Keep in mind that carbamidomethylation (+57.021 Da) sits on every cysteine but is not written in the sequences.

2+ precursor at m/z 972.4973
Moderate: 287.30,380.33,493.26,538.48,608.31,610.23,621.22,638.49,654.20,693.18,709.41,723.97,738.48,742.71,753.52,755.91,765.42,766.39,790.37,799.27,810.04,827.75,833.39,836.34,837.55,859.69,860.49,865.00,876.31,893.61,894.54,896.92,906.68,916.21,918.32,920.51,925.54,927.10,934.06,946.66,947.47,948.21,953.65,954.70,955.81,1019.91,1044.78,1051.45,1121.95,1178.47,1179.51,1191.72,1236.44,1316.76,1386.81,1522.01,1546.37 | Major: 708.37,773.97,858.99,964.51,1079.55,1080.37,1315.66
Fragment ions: {"380.33": "b4-18", "708.37": "y6", "709.41": "y6 iso1", "738.48": "a7", "766.39": "b7", "773.97": "y14^2+", "836.34": "y7", "837.55": "a8", "858.99": "y16^2+", "893.61": "y8", "894.54": "y8 iso1", "947.47": "y9-17", "964.51": "y9", "1051.45": "b10", "1079.55": "y10", "1080.37": "y10 iso1", "1178.47": "y11", "1315.66": "y12", "1316.76": "y12 iso1", "1386.81": "y13"}
Proposed sequence: NIGICAHVDAGKTTTTER
Posterior probability: 0.99
PTMs: only the fixed ones | Chemical formula: C79H134N26O29S | Calculated mass: 1942.9531 Da | Mass error: +13.9 ppm | Explained intensity: 49% | Backbone bonds with an ion: 10 of 17 | Precursor neutral mass: 1942.980 Da | Residues whose order the peaks leave open: N1-I2, G3-I4, T13-R18

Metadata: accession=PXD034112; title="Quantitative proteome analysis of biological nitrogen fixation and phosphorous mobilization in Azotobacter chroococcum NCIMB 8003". Conditions of this sample: organism: Azotobacter chroococcum; strain: NCIMB 8003; material: cells. Proteolytic enzyme: trypsin. How were the spectra acquired? On Orbitrap Fusion, using CID. MS2 resolution: low (0.5 m/z tolerance).